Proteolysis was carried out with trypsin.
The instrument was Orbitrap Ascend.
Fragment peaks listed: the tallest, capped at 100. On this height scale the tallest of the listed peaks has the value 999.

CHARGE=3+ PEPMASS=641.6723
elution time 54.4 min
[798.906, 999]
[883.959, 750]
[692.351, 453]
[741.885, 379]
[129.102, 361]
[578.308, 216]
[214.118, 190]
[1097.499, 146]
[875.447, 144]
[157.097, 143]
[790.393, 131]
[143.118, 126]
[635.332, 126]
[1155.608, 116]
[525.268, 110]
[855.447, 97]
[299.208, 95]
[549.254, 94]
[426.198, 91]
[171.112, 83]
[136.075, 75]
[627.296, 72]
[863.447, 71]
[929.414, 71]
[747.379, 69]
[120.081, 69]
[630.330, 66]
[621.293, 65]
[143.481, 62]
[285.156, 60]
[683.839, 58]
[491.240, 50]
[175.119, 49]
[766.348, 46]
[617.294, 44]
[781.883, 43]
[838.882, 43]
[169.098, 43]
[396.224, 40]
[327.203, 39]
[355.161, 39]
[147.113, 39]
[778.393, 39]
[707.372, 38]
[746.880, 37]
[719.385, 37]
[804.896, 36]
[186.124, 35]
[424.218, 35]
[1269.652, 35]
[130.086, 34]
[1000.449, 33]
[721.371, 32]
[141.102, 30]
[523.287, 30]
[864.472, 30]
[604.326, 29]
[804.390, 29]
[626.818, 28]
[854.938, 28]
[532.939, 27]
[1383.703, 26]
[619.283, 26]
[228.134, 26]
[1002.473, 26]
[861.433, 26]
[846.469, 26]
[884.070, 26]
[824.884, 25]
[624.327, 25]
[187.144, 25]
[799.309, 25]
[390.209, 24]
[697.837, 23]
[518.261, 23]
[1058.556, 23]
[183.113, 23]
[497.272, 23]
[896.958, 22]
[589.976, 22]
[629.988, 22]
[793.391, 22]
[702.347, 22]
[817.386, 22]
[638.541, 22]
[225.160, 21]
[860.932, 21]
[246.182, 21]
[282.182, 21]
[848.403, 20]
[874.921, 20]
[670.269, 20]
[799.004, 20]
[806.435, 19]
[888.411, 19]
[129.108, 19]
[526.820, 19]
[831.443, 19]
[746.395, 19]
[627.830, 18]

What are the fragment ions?
y1	175.119
y4	491.240
y5	604.326
y7	864.472
y8	1058.556
y9	1155.608
y9++	578.308
y10	1269.652
y10++	635.332
y11	1383.703
y11++	692.351
y12++	741.885
y13++	798.906
y14++	855.447
y15++	883.959
b2	157.097
b3	214.118
b4	327.203
y10-NH3++	626.818
y11-NH3++	683.839
y13-NH3++	790.393
y15-NH3++	875.447
b5-NH3	424.218
b6-NH3	523.287
a2	129.102
a3	186.124
a4	299.208
internal GL-CO	143.118
internal GL	171.112
internal LN	228.134
internal GLN	285.156
imm. F	120.081

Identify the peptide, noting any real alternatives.
GVGLNVNNPH(cam)FLIMQGR (fairly high)

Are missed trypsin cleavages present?
The peptide contains none.

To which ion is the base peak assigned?
At m/z 798.906: y13++, corresponding to the last 13 residues (NVNNPHFLIMQGR), charge 2+.